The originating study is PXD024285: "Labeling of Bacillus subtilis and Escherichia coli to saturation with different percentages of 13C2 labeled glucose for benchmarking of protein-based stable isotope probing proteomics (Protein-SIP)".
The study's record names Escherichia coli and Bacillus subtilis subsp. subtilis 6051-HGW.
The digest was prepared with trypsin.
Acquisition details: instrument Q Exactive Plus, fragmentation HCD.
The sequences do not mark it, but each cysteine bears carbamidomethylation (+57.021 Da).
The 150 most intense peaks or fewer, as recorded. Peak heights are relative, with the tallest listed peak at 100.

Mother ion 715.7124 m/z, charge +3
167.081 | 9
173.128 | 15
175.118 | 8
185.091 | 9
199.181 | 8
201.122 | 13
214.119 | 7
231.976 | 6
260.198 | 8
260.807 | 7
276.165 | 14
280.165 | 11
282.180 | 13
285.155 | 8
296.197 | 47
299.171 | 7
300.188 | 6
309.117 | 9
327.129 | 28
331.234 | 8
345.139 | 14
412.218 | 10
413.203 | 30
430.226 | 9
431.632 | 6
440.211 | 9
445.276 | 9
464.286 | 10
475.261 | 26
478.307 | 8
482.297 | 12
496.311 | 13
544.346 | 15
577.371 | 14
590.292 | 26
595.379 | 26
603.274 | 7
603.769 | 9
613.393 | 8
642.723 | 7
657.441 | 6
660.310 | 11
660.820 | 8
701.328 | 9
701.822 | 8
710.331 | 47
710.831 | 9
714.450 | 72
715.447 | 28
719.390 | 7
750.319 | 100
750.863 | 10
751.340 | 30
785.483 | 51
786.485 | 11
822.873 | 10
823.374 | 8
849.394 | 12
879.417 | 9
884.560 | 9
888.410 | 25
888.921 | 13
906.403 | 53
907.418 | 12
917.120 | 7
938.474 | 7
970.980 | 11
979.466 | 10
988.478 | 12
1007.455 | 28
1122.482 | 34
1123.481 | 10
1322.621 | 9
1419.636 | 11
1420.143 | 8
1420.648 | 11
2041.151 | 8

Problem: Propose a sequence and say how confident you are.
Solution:
#1 VTIISVIPSIDTGVCDAQTR (prob. 99%)

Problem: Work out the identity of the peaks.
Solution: internal-PS-H2O 167.081, a2 173.128, y1 175.118, internal-PS 185.091, b2 201.122, y2 276.165, b3-H2O 296.197, internal-PSID 413.203, y4 475.261, b5-H2O 496.311, y5 590.292, b6-H2O 595.379, b6 613.393, y13-H2O++ 701.328, y13-NH3++ 701.822, y13++ 710.331, y13++ isotope 710.831, y6 750.319, y7 849.394, y8-H2O 888.410, y8 906.403, y9 1007.455, y10 1122.482, y10 isotope 1123.481, y12 1322.621, y13 1419.636, y13 isotope 1420.648
Probably mixed in: ETNIPVFHDDQHGTAIVTVAGLVNALK, charge 4, m/z 715.63; its peaks: y2 260.198, y3 331.234, b3 345.139, y4 445.276, y5 544.346, y7 714.450, y8 785.483, y9 884.560, b8 938.474